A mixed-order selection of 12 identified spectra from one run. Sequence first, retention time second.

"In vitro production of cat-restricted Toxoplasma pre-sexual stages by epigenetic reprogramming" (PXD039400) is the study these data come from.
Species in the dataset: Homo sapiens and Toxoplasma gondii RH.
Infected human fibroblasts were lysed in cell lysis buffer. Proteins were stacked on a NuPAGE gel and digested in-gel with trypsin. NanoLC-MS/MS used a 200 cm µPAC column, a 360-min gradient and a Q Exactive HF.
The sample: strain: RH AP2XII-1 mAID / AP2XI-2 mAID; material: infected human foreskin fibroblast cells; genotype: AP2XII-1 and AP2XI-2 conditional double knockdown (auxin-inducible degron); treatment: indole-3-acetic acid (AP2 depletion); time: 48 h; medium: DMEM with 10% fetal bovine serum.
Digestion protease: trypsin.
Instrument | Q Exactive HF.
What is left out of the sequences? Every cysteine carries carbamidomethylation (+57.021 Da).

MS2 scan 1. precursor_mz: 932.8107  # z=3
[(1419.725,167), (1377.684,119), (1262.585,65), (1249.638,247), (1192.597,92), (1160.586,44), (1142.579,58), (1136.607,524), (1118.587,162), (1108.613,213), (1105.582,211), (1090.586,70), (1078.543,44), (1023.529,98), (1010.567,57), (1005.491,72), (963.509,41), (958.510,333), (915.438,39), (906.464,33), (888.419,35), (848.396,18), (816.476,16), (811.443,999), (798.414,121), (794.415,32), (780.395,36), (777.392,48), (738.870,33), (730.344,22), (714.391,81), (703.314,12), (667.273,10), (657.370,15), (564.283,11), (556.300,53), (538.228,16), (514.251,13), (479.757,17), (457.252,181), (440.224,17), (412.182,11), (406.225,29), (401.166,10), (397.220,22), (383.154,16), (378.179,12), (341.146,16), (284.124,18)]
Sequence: EAEALQRPGALPADGAGSFFPGTVPGAGR 99%
Interpreted peaks: 811.443 y9 | 1136.607 b11 | 958.510 y10 | 1249.638 y13 | 1108.613 a11 | 1105.582 y11 | 457.252 y5 | 1419.725 b14 | 1118.587 b11-H2O | 798.414 b7 | 1377.684 y15 | 1023.529 b10 | 714.391 y8 | 780.395 b7-H2O | 738.870 b15^2 | 794.415 y9-NH3 | 406.225 y9^2 | 397.220 y9-H2O^2 | 284.124 PAD internal | 440.224 y5-NH3 | 479.757 y10^2 | 341.146 PADG internal | 383.154 b4-H2O | 657.370 y7 | 514.251 b5 | 412.182 PADGA internal | 401.166 b4
Retention time: 163.8 min

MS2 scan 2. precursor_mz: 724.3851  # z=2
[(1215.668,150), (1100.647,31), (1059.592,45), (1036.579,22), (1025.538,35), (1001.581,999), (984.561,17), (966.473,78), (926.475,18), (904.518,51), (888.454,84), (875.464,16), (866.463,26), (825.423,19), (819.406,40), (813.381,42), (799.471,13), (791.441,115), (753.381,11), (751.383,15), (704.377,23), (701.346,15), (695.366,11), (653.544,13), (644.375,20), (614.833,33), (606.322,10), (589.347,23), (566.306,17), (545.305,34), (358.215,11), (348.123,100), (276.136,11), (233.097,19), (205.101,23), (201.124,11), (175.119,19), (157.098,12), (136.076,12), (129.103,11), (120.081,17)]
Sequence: TMDVPIFVGIAER 99%
Interpreted peaks: 1001.581 y9 | 1215.668 y11 | 791.441 y7 | 348.123 b3 | 904.518 y8 | 545.305 y5 | 1100.647 y10 | 205.101 a2 | 644.375 y6 | 175.119 y1 | 233.097 b2 | 120.081 imm F | 984.561 y9-NH3 | 157.098 VG internal | 129.103 VG-CO internal | 358.215 PIF internal
Probable second peptide in the scan: FSTFFDDAPVFR, charge 2, m/z 724.85; its peaks: 589.347 y5 | 704.377 y6 | 819.406 y7 | 966.473 y8
Retention time: 217.5 min

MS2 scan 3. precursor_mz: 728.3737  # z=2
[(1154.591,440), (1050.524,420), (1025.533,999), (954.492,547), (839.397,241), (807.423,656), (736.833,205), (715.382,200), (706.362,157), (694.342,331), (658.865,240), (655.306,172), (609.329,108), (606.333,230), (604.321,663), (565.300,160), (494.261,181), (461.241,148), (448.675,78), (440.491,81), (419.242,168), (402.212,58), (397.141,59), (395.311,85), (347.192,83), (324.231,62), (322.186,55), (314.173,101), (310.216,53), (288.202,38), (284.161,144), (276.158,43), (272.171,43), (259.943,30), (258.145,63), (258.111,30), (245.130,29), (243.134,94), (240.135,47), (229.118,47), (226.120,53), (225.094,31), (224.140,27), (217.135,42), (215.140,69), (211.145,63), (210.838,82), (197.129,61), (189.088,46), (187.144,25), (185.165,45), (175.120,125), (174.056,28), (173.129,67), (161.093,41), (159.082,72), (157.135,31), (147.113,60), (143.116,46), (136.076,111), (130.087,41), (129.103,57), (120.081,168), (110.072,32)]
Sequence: TSLEAFLEAFAEK 99%
Interpreted peaks: 1025.533 y9 | 807.423 y7 | 954.492 y8 | 1154.591 y10 | 694.342 y6 | 494.261 y4 | 120.081 imm F | 565.300 y5 | 461.241 LEAF internal | 284.161 b3-H2O | 314.173 LEA internal | 243.134 LE internal | 347.192 y3 | 215.140 LE-CO internal | 258.145 y2-H2O | 147.113 y1 | 129.103 y1-H2O | 189.088 b2 | 276.158 y2 | 161.093 a2 | 130.087 y1-NH3
Retention time: 315.4 min

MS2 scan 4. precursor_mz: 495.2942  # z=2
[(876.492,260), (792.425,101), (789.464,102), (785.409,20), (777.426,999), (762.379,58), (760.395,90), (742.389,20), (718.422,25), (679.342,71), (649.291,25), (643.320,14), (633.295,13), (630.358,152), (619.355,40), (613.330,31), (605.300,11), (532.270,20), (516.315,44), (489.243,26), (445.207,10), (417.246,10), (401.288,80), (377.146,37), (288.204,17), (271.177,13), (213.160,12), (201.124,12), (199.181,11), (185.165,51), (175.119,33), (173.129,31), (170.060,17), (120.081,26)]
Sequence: IVFNDLLR 99%
Interpreted peaks: 777.426 y6 | 876.492 y7 | 630.358 y5 | 760.395 y6-NH3 | 401.288 y3 | 185.165 a2 | 516.315 y4 | 377.146 FND internal | 175.119 y1 | 613.330 y5-NH3 | 120.081 imm F | 288.204 y2 | 271.177 y2-NH3 | 213.160 b2
Retention time: 152.6 min

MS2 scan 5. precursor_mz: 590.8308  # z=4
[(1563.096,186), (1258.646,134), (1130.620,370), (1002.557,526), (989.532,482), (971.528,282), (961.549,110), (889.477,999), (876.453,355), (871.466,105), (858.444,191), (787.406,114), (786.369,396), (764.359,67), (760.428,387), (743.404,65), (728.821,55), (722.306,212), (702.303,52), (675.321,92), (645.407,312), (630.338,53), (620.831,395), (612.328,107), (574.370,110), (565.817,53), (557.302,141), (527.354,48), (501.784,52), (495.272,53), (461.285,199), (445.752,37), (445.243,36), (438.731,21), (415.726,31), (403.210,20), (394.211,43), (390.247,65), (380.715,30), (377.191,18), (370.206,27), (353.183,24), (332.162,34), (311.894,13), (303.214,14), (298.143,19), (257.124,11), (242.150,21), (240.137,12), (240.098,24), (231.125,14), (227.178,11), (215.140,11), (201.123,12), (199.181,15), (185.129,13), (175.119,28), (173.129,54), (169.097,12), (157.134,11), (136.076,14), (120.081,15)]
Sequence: EKHPEALALLQQIEDALASKR 99%
Interpreted peaks: 889.477 y8 | 1002.557 y9 | 989.532 b9 | 620.831 y11-H2O^2 | 760.428 y7 | 1130.620 y10 | 876.453 b8 | 645.407 y6 | 971.528 b9-H2O | 461.285 y4 | 858.444 b15^2 | 557.302 y10-NH3^2 | 787.406 b7-H2O | 574.370 y5 | 961.549 a9 | 871.466 y8-H2O | 675.321 b6-NH3 | 743.404 y7-NH3 | 390.247 y3 | 565.817 y10^2 | 495.272 b9^2 | 501.784 y9^2 | 394.211 b7-H2O^2 | 445.243 y8^2 | 380.715 y7^2 | 175.119 y1 | 370.206 LQQ internal | 438.731 b8^2 | 242.150 LQ internal | 403.210 b7^2 | 298.143 PEA internal | 377.191 b3-H2O | 199.181 LL-CO internal | 303.214 y2 | 185.129 AL internal | 240.137 b2-H2O | 257.124 QQ internal | 227.178 LL internal | 157.134 AL-CO internal
Retention time: 322.6 min

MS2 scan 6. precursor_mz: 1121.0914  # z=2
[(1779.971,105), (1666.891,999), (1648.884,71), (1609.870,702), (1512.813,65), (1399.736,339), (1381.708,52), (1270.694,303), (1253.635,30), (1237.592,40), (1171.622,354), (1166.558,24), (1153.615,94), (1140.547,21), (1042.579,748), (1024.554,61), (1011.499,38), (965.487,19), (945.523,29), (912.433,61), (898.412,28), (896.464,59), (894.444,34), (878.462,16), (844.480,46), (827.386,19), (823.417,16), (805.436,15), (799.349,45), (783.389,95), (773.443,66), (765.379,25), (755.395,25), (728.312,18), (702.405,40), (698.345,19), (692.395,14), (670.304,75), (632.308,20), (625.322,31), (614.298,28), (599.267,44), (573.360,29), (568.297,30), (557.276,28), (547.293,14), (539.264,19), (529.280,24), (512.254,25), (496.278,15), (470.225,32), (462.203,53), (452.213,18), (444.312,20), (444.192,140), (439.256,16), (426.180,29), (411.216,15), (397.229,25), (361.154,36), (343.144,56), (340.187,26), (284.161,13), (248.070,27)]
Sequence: CSITLGPIEVEPTAAEEALLK 99%
Interpreted peaks: 1666.891 y16 | 1042.579 y10 | 1609.870 y15 | 1171.622 y11 | 1399.736 y13 | 1270.694 y12 | 444.192 b4-H2O | 1779.971 y17 | 1153.615 y11-H2O | 1648.884 y16-H2O | 773.443 y7 | 1512.813 y14 | 343.144 b3-H2O | 462.203 b4 | 1381.708 y13-H2O | 844.480 y8 | 599.267 PTAAEE internal | 702.405 y6 | 361.154 b3 | 470.225 PTAAE internal | 568.297 PIEVE internal | 573.360 y5 | 945.523 y9 | 614.298 b6-H2O | 557.276 b5-H2O | 248.070 b2 | 340.187 PIE internal | 444.312 y4 | 632.308 b6 | 439.256 PIEV internal | 805.436 y15^2
Retention time: 260.8 min

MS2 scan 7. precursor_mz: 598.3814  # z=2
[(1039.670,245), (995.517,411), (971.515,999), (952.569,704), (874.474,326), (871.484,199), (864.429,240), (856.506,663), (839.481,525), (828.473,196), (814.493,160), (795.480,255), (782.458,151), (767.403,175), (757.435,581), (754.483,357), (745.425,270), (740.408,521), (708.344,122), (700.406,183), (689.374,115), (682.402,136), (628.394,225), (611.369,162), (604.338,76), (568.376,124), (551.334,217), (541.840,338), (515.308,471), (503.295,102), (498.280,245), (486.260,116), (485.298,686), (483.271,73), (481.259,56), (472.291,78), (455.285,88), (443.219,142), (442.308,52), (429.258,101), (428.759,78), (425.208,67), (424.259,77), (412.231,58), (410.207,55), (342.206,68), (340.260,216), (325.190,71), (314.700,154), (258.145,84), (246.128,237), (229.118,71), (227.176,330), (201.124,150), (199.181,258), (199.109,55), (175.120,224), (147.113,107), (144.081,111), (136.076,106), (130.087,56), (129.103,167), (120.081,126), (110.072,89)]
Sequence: LLLVEIPSRR 99%
Interpreted peaks: 952.569 y8-NH3 | 485.298 y8^2 | 856.506 y7 | 757.435 y6 | 839.481 y7-NH3 | 740.408 y6-NH3 | 515.308 y4 | 541.840 y9^2 | 227.176 b2 | 199.181 a2 | 498.280 y4-NH3 | 628.394 y5 | 175.120 y1 | 340.260 b3 | 611.369 y5-NH3 | 314.700 y5^2 | 201.124 VE-CO internal | 568.376 b5 | 428.759 y7^2 | 229.118 VE internal | 342.206 LVE internal
Retention time: 112.5 min

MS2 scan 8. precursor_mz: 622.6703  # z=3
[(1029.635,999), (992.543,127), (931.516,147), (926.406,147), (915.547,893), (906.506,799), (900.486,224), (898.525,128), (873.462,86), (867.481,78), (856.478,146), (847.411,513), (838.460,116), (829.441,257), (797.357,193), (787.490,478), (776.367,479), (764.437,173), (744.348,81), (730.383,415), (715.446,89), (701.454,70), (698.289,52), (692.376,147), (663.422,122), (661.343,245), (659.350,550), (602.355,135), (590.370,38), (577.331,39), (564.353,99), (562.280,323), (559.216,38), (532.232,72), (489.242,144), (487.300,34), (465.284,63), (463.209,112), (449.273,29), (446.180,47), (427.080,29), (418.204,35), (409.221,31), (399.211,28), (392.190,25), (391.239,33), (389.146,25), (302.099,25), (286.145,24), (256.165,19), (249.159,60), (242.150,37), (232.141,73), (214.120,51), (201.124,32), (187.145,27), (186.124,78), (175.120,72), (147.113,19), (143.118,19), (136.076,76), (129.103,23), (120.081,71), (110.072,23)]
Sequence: TLLHVVQDIADVVCQR 99%
Interpreted peaks: 906.506 b8 | 847.411 y7 | 776.367 y6 | 562.280 y4 | 661.343 y5 | 663.422 b6 | 463.209 y3 | 564.353 b5 | 175.120 y1 | 465.284 b4 | 446.180 y3-NH3 | 187.145 a2 | 110.072 imm H
Retention time: 276.7 min

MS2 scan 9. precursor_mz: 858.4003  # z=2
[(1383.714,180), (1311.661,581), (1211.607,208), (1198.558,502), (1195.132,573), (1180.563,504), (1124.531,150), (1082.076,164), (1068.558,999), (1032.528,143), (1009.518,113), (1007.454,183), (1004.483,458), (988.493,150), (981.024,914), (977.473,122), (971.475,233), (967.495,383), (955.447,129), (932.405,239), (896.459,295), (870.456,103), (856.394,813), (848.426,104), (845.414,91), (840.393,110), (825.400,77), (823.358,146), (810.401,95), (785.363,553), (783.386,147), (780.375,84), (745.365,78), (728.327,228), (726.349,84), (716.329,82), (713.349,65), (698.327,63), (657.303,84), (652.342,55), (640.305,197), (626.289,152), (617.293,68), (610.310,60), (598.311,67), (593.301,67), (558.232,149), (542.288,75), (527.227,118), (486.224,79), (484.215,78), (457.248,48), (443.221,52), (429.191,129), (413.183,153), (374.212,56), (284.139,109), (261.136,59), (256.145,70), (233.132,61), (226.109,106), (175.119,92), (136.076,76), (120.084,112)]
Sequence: YAPWENVAGAVECLH 99%
Interpreted peaks: 856.394 y8 | 785.363 y7 | 1180.563 y11-H2O | 1198.558 y11 | 728.327 y6 | 413.183 PWE internal | 626.289 PWENV internal | 558.232 y4 | 429.191 y3 | 527.227 PWEN internal | 657.303 y5 | 484.215 APWE internal | 136.076 imm Y
Retention time: 199.7 min

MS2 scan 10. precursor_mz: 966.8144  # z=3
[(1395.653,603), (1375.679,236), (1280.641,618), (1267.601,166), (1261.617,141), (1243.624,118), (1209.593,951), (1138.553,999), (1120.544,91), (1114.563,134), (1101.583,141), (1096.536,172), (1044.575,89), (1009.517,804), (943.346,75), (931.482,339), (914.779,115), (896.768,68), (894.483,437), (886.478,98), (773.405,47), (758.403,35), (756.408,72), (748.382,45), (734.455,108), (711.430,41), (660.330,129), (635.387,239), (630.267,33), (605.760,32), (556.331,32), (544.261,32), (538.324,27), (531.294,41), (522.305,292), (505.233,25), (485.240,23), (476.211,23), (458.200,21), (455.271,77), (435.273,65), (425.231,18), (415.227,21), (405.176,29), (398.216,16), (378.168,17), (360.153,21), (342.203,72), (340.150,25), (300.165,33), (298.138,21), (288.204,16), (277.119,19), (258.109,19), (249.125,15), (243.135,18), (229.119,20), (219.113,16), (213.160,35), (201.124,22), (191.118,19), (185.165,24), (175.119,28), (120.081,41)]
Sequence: VLELTEAEQTFELDAAEDCVLSFLR 99%
Interpreted peaks: 1138.553 y9 | 1209.593 y10 | 1009.517 y8 | 1280.641 y11 | 1395.653 y12 | 894.483 y7 | 522.305 y4 | 635.387 y5 | 1096.536 b10-H2O | 1261.617 b11 | 1114.563 b10 | 1243.624 b11-H2O | 734.455 y6 | 1120.544 y9-H2O | 342.203 b3 | 756.408 b7 | 435.273 y3 | 120.081 imm F | 213.160 b2 | 556.331 b5 | 175.119 y1 | 538.324 b5-H2O | 185.165 a2 | 201.124 LS internal | 360.153 TFE-H2O internal | 229.119 LD internal | 277.119 FE internal | 258.109 EQ internal | 243.135 LE internal | 378.168 TFE internal | 288.204 y2 | 249.125 TF internal
Retention time: 373.1 min

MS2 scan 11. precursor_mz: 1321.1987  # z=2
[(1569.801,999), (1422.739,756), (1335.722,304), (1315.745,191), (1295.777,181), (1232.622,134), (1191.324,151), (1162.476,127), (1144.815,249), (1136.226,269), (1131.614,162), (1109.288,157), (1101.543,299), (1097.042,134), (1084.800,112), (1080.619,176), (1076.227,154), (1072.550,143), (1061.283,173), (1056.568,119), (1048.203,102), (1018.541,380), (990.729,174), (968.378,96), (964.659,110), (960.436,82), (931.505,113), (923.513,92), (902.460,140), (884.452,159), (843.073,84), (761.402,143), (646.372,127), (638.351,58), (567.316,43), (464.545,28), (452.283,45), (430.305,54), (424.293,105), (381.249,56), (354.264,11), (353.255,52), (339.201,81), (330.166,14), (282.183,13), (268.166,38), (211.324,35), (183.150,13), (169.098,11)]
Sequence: APLGIGEYTAVFSGFISGIDSELAVK 99%
Interpreted peaks: 1569.801 y15 | 1422.739 y14 | 1018.541 y10 | 1335.722 y13 | 1131.614 y11 | 884.452 b9-H2O | 1072.550 b11 | 761.402 y7 | 902.460 b9 | 646.372 y6 | 931.505 y9 | 424.293 a5 | 339.201 b4 | 638.351 b7 | 381.249 PLGI internal | 430.305 y4 | 452.283 b5 | 567.316 PLGIGE internal | 268.166 PLG internal | 330.166 SEL internal | 282.183 b3 | 169.098 b2
Retention time: 384.7 min

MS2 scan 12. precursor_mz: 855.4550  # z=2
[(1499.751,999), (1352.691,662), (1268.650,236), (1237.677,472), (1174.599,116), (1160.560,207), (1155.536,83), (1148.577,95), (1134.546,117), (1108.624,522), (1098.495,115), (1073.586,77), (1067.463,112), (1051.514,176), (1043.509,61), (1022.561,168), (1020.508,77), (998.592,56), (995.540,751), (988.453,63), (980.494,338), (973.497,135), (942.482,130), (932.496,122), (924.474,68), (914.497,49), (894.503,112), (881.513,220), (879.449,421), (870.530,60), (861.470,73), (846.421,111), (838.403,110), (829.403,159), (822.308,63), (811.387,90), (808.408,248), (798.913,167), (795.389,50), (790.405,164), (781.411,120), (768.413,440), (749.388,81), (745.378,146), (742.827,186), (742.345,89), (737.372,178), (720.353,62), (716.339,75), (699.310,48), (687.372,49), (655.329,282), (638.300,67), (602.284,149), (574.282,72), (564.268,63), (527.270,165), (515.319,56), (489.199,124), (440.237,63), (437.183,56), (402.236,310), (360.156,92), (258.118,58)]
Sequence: LPFDELNLLQSHQR 99%
Interpreted peaks: 1499.751 y12 | 995.540 y8 | 1352.691 y11 | 1108.624 y9 | 1237.677 y10 | 768.413 y6 | 655.329 y5 | 798.913 y13^2 | 527.270 y4 | 790.405 y13-NH3^2 | 829.403 b7 | 602.284 b5 | 489.199 PFDE internal | 360.156 PFD internal | 924.474 b8-H2O | 638.300 y5-NH3 | 440.237 y3
Retention time: 181.5 min